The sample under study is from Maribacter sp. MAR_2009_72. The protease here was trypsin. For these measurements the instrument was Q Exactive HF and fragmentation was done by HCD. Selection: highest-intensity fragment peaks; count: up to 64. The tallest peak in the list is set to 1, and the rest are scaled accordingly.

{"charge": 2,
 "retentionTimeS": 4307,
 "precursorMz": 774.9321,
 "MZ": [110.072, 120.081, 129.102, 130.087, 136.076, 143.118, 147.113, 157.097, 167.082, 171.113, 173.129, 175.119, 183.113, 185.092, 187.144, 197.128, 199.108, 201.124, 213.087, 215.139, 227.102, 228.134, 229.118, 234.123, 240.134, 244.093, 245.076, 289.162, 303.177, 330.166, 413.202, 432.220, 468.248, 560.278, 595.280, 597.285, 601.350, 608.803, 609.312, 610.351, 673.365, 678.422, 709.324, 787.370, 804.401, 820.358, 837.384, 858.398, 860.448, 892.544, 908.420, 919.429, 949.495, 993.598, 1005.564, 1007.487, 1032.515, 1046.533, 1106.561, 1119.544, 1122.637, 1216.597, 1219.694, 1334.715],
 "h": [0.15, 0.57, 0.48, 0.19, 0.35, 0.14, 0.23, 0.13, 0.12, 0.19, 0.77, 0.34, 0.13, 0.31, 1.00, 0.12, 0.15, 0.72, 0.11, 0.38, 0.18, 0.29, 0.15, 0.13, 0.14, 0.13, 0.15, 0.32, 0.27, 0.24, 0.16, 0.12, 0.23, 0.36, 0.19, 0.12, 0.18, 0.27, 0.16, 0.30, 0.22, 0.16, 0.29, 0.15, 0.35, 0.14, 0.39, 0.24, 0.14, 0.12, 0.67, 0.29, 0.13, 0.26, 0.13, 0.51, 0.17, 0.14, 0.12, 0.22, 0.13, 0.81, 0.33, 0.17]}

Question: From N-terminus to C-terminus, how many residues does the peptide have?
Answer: It has 14 residues.

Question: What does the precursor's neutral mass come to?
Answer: First m/z − 1.00728, then × 2: 1547.850 Da.

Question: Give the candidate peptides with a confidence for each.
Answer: TLDPETTLFVVVSK
How sure: 99%

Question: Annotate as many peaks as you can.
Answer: a2 187.144, F immonium 120.081, y1-H2O 129.102, b2 215.139, y11 1219.694, y11^2+ 610.351, y9 993.598, b3 330.166, y1 147.113, y1-NH3 130.087, y11-H2O^2+ 601.350, y12 1334.715, y6 678.422, y10 1122.637, y8 892.544, b2-H2O 197.128